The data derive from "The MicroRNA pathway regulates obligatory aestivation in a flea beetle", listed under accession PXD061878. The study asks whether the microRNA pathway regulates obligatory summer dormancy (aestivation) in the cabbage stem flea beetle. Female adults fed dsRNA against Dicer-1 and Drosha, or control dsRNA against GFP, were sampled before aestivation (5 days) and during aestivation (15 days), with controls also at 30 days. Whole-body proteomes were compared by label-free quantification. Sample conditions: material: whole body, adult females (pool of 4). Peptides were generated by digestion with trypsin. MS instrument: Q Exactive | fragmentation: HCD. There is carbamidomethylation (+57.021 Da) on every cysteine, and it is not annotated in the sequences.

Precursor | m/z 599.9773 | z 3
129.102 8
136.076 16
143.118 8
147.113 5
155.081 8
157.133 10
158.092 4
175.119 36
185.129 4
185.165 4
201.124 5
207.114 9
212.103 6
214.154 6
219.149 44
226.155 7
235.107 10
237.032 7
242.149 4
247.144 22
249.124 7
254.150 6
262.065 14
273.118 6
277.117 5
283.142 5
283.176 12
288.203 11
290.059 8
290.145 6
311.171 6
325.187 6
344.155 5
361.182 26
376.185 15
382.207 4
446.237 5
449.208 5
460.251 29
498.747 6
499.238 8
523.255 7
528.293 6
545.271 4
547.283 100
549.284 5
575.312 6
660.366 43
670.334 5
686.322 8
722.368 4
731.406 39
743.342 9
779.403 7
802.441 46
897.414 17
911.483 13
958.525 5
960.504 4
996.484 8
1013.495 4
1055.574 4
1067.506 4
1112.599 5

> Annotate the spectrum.
175.12 y1, 290.15 y2, 361.18 y3, 460.25 y4, 547.28 y5, 660.37 y6, 731.41 y7, 802.44 y8, 958.53 y10, 1055.57 y11, 528.29 y11²⁺, 1112.60 y12, 247.14 b2, 376.19 b3, 523.26 b4, 686.32 b5, 743.34 b6, 897.41 b8, 996.48 b9, 1067.51 b10, 158.09 y1-NH3, 273.12 y2-NH3, 344.16 y3-NH3, 219.15 a2, 155.08 internal-GP, 157.13 internal-AL-CO, 185.13 internal-AL, 201.12 internal-LS, 212.10 internal-GPG, 242.15 internal-VAA, 249.12 internal-EF-CO, 254.15 internal-PGV, 277.12 internal-EF, 311.17 internal-GPGV, 325.19 internal-PGVA, 136.08 imm Y

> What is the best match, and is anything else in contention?
- FVEFYGPGVAALSVADR (99%)

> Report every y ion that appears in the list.
y1, y2, y3, y4, y5, y6, y7, y8, y10, y11 and y12.

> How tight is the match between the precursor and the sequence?
A theoretical m/z of 599.9772 puts the error at +0.2 ppm.